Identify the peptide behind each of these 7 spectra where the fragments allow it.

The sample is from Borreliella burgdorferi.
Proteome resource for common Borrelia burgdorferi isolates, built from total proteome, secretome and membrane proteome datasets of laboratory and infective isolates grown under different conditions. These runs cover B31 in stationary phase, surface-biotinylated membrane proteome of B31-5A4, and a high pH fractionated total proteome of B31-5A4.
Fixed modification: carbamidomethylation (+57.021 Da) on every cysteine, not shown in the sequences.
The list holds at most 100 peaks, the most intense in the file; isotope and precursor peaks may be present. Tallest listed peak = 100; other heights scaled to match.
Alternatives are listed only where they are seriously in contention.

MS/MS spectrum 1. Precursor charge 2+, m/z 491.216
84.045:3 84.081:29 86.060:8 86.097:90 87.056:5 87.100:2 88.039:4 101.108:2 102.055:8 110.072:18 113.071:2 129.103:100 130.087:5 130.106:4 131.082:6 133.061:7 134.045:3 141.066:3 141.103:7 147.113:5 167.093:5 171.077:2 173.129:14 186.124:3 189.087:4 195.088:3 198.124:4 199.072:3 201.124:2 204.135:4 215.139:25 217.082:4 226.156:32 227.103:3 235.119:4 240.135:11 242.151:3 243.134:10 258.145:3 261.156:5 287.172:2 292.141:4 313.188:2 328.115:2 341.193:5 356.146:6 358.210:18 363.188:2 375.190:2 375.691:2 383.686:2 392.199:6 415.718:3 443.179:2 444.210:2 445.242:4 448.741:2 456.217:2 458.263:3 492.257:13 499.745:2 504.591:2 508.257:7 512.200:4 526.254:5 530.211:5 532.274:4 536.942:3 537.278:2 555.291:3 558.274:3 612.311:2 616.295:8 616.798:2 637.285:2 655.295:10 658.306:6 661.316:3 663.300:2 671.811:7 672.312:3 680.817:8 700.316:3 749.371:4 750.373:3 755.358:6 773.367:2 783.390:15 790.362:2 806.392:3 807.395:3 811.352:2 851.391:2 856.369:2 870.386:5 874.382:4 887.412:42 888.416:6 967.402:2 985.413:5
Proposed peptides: no confident match

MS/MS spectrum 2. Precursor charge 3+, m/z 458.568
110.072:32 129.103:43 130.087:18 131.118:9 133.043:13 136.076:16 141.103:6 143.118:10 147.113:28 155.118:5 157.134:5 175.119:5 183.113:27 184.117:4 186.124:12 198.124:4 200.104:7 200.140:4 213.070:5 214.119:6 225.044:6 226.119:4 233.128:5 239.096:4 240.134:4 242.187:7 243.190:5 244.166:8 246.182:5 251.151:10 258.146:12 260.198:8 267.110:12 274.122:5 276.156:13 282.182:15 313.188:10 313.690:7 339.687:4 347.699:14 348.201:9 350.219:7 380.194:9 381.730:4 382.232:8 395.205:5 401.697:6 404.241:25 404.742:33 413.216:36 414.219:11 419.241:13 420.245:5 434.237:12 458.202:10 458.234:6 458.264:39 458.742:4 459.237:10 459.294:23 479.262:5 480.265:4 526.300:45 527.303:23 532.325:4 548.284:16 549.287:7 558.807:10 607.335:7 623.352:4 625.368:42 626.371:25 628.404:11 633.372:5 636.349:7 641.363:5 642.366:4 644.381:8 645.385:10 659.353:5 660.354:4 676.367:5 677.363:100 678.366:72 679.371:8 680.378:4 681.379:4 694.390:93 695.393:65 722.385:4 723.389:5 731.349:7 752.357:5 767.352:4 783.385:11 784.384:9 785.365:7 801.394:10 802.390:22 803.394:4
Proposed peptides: unidentified

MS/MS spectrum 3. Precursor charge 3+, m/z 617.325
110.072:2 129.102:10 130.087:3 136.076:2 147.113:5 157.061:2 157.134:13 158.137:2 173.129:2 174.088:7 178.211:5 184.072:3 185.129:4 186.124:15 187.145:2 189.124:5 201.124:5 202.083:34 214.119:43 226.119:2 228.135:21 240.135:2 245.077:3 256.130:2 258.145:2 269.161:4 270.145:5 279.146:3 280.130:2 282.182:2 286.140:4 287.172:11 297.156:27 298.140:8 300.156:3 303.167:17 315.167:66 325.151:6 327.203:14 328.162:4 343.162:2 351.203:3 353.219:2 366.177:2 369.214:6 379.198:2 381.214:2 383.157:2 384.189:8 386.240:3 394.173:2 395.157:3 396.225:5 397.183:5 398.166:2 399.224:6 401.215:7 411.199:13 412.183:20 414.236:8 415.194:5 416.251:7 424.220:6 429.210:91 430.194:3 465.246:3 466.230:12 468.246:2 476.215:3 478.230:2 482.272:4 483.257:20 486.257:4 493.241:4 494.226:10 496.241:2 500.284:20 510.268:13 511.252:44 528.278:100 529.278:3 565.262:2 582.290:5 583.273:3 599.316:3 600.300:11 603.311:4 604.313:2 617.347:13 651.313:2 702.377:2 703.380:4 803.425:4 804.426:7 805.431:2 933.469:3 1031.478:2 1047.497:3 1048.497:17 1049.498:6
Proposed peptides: no reliable match

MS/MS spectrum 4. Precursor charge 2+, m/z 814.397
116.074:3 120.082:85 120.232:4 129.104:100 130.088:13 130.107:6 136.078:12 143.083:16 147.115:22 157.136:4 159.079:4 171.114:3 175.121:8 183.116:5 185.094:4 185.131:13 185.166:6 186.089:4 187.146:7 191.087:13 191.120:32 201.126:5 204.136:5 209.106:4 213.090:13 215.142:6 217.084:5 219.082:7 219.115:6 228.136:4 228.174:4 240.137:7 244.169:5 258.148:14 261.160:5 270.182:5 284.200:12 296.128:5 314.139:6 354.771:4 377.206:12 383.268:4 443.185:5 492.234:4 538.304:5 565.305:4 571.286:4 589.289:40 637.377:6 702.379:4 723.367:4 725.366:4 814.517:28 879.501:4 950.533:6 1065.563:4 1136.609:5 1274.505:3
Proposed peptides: not identified

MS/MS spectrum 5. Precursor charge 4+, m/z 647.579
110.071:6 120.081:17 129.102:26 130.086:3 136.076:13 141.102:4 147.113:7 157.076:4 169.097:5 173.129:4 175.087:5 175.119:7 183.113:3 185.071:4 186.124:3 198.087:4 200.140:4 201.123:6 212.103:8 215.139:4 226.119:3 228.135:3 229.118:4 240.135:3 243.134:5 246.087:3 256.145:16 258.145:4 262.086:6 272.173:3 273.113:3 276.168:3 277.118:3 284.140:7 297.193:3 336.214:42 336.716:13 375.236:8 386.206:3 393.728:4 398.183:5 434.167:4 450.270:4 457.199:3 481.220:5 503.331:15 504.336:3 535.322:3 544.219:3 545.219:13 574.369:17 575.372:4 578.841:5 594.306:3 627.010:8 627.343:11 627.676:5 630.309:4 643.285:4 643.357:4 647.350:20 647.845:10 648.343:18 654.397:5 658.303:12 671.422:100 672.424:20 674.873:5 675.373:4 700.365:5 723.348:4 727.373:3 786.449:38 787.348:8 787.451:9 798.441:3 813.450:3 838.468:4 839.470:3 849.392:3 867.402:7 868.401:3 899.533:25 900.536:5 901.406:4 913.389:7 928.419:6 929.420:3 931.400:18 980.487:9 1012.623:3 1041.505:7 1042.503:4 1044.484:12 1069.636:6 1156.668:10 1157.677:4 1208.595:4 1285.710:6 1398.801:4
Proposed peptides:
1) [Acetyl]-ASS[Phospho]FKWVNM[Oxidation]IESGIIDPAKVTR - 0.50
2) [Acetyl]-AS[Phospho]SFKWVNM[Oxidation]IESGIIDPAKVTR - 0.45
Positional isomers that this scan does not fully resolve.
Ion assignments (top candidate):
  120.08 imm(F)
  141.10 int(PA-CO)
  169.10 int(PA)
  173.13 int(VT-CO)
  175.12 y1
  183.11 int(VT-H2O)
  200.14 int(AK)
  201.12 int(VT)
  215.14 int(IE-CO)
  229.12 int(ID)
  240.14 int(SGI-H2O)
  243.13 int(IE)
  258.15 int(SGI)
  262.09 int(NM[Oxidation])
  276.17 y2
  297.19 int(PAK)
  336.21 y6 2+
  336.72 y6 2+ M+1
  375.24 y3
  393.73 y7 2+
  450.27 y8 2+
  503.33 y4
  504.34 y4 M+1
  535.32 y10 2+
  574.37 y5
  575.37 y5 M+1
  578.84 y11 2+
  643.36 y12 2+
  654.40 y6-NH3
  671.42 y6
  672.42 y6 M+1
  786.45 y7
  787.45 y7 M+1
  899.53 y8
  900.54 y8 M+1
  901.41 b15 2+
  1012.62 y9
  1069.64 y10
  1156.67 y11
  1157.68 y11 M+1
  1285.71 y12
  1398.80 y13

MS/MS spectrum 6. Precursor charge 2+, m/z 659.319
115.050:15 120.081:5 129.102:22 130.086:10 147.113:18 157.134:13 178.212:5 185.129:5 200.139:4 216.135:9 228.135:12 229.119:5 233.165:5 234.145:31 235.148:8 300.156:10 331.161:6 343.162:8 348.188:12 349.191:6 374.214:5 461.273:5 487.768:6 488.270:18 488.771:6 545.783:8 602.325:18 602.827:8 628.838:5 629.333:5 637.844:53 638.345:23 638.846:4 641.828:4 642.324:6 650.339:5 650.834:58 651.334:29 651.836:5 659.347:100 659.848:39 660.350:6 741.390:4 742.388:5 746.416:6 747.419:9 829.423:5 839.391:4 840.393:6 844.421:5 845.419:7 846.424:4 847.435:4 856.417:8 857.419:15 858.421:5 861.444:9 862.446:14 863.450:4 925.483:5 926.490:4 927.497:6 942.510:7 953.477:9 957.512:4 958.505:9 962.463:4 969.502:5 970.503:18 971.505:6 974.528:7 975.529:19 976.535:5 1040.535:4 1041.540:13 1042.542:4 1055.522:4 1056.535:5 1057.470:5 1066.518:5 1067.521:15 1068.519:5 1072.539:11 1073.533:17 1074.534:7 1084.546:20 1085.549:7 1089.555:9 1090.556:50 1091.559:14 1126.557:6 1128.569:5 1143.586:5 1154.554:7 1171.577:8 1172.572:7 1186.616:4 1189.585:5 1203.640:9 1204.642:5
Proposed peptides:
1) KNSS[Phospho]LVFLNSK via the M+1 peak - 0.35
2) KN[Deamidated]SS[Phospho]LVFLNSK - 0.30
3) KN[Deamidated]S[Phospho]SLVFLNSK - 0.25
Ion assignments (top candidate):
  120.08 imm(F)
  129.10 y1-H2O
  130.09 y1-NH3
  147.11 y1
  216.14 y2-H2O
  234.15 y2
  235.15 y2 M+1
  331.16 y3-NH3
  348.19 y3
  349.19 y3 M+1
  461.27 y4
  545.78 y10-H3PO4 2+
  650.34 precursor-NH3 2+
  650.83 precursor-NH3 2+ M+1
  651.33 precursor-NH3 2+ M+2
  651.84 precursor-NH3 2+ M+3
  839.39 b7-NH3
  840.39 b7-NH3 M+1
  856.42 b7
  857.42 b7 M+1
  858.42 b7 M+2
  969.50 b8
  970.50 y8-NH3
  971.51 y8-NH3 M+1
  1056.54 y9-H2O
  1057.47 y9-NH3
  1066.52 b9-NH3
  1067.52 b9-NH3 M+1
  1068.52 b9-NH3 M+2
  1072.54 b10-H3PO4
  1073.53 b10-H3PO4 M+1
  1074.53 b10-H3PO4 M+2
  1090.56 y10-H3PO4
  1091.56 y10-H3PO4 M+1
  1171.58 y10-NH3
  1172.57 y10-NH3 M+1

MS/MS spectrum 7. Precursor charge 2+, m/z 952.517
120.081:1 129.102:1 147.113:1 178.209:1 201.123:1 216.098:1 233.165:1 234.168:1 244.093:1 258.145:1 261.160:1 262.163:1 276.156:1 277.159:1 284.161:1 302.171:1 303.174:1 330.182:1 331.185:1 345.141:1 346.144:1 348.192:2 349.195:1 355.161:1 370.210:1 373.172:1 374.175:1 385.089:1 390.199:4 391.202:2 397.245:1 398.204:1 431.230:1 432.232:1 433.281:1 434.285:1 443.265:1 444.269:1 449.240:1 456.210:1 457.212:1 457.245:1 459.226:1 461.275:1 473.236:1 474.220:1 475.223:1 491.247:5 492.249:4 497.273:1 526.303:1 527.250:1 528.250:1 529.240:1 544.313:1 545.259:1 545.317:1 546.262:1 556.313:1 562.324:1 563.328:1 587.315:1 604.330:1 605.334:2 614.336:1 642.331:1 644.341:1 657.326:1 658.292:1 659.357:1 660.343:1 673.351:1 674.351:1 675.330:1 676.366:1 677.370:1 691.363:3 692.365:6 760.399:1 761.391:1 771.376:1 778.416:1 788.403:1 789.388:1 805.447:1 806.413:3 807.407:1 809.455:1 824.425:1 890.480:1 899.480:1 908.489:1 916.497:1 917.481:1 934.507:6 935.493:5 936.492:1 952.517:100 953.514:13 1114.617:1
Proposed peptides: no peptide assigned